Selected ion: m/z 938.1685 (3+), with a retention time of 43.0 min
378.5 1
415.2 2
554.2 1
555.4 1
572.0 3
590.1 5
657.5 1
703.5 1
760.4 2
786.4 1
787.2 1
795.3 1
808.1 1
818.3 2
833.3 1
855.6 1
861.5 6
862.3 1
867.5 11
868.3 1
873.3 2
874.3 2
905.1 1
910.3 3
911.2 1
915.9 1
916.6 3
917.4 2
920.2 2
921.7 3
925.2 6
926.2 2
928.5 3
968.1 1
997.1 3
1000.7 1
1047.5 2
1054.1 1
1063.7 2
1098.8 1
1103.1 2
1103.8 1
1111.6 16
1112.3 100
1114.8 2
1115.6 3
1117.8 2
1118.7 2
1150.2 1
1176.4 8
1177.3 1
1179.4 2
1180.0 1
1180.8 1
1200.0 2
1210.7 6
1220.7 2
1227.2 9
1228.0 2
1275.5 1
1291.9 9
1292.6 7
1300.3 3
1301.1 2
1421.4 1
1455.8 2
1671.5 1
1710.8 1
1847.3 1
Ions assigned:
590.1: b5
760.4: b13^2
867.5: y23^3
916.6: y17-H2O^2
1112.3: y20^2
1176.4: y21^2
1227.2: y22^2
1291.9: y23-H2O^2
Possible identities:
#1 VLFTEPYLNNSQIIVTM[Oxidation]ADSAIKTK 90%
Molecular formula: C126H206N30O40S
Monoisotopic mass: 2811.4728 Da
Intensity explained: 52%
Species: Trichococcus patagoniensis
Observed mass: 2811.484 Da
Order not fixed by the main ion series: V1-L2, P6-I13, I14-K25

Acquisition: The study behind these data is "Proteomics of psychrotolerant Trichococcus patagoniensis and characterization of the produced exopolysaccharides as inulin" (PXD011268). organism=Trichococcus patagoniensis. Sample details: strain: DSM 18806T; material: cells; treatment: growth at 30 °C; extract: French press lysate, in-gel tryptic digest; fraction: gel slice c. Enzyme used for proteolysis: trypsin. Which instrument and fragmentation? LTQ Orbitrap and CID. Low-resolution MS/MS; allow 0.5 m/z on fragment masses.